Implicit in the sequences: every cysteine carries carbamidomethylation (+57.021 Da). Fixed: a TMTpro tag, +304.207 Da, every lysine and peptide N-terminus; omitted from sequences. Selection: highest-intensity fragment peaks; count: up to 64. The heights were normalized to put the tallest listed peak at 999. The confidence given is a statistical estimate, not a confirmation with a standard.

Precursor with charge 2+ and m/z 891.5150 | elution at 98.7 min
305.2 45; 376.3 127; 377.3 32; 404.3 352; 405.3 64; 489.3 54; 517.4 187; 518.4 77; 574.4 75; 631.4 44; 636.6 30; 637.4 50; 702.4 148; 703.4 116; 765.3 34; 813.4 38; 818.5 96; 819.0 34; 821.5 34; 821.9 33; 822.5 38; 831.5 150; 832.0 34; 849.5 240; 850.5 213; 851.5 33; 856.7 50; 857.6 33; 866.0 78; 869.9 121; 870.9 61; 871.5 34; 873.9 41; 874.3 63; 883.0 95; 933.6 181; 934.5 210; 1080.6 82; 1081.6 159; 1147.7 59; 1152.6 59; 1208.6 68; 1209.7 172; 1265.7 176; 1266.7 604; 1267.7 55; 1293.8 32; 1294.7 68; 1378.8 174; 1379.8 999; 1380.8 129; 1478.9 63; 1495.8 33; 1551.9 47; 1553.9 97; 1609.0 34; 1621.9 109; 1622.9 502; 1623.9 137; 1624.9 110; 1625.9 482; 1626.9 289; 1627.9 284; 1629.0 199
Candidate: VLGGAFPTVFGSIGR (confidence 99%)
Molecular formula: C77[13C]7H133N19[15N]2O21
Calculated mass: 1781.0160 Da
Share of listed intensity explained: 28%
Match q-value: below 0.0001
From protein: Putative ABC transporter integral membrane protein (KY5_0390, A0A291Q1M7)
Species: Streptomyces formicae
Precursor neutral mass: 1781.015 Da
Interpreted peaks:
y5 489.3
y9 933.6
y10 1080.6
y12 1208.6
y13 1265.7
y14 1378.8
b1 404.3
b2 517.4
b3 574.4
b4 631.4
b5 702.4
b6 849.5
b10 1293.8
y8-H2O 818.5
b6-H2O 831.5
a1 376.3
a6 821.5
b1 13C 405.3
b2 13C 518.4

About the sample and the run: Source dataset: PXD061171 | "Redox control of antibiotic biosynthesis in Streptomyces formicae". Sample from Streptomyces formicae. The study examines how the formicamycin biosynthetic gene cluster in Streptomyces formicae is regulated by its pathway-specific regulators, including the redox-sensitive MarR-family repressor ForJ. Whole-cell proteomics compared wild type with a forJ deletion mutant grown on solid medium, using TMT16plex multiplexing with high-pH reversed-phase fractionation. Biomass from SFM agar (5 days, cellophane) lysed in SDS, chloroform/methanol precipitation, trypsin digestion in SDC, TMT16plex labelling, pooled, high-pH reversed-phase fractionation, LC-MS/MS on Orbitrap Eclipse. Sample details: material: whole-cell biomass; medium: SFM agar; time: 5 days growth. The protease here was trypsin. Run on Orbitrap Eclipse, fragmented with CID. MS2 resolution: low (0.5 m/z tolerance).